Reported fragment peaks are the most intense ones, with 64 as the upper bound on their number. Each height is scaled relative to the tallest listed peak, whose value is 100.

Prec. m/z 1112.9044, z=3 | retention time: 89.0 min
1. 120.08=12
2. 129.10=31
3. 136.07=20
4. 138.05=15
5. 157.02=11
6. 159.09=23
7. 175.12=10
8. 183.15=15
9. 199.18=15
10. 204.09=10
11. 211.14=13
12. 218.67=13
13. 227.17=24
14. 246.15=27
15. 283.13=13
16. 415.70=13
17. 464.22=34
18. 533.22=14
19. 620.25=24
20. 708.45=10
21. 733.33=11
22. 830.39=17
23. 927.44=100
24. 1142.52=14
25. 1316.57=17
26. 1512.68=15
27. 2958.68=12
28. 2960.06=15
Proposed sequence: ILIPNASVLSLSQLQC[Carbamidomethyl]SPVSSSQPPLSGDDAR (prob. 60%)
Peak identities: y1 +R at 175.12; y2 +A at 246.15; y5 +GDD at 533.22; y6 +S at 620.25; y7 +L at 733.33; y8 +P at 830.39; y8²⁺ at 415.70; y9 +P at 927.44; y9²⁺ at 464.22; y11 +SQ at 1142.52; y13 +SS at 1316.57; y15 +PV at 1512.68; b2 +IL at 227.17; a2 at 199.18; IP-CO internal at 183.15; IP internal at 211.14; PNA internal at 283.13

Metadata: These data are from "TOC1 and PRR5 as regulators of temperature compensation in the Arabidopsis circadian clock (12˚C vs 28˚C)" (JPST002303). The sample originates from Arabidopsis thaliana. The peptides come from proteins digested with trypsin. The mass spectrometer used was Orbitrap Exploris 480, with HCD as the fragmentation method.